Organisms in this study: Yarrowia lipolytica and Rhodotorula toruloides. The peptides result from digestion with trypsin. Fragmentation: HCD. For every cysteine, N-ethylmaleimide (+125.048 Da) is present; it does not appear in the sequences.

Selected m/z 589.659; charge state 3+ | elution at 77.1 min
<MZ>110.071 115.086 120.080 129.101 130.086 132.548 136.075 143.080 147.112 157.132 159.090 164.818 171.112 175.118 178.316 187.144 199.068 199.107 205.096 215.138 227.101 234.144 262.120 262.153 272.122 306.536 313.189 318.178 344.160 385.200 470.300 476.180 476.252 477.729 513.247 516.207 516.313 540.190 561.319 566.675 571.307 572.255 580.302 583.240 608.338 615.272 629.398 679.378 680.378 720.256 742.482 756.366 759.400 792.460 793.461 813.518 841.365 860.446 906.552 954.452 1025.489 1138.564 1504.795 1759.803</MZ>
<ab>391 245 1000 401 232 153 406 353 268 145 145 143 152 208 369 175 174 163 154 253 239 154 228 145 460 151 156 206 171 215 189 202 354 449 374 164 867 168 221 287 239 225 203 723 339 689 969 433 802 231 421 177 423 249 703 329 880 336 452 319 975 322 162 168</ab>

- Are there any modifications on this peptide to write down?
  No, none to report.

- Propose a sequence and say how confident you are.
  RDEDVPELAILGLQAK
Match confidence: very high

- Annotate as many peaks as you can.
  147.11 y1, 516.31 y5, 629.40 y6, 742.48 y7, 813.52 y8, 516.21 b4, 615.27 b5, 841.37 b7, 954.45 b8, 477.73 b8++, 1025.49 b9, 513.25 b9++, 1138.56 b10, 129.10 y1-H2O, 130.09 y1-NH3, 313.19 int(LQA)

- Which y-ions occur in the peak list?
  y1, y5, y6, y7 and y8.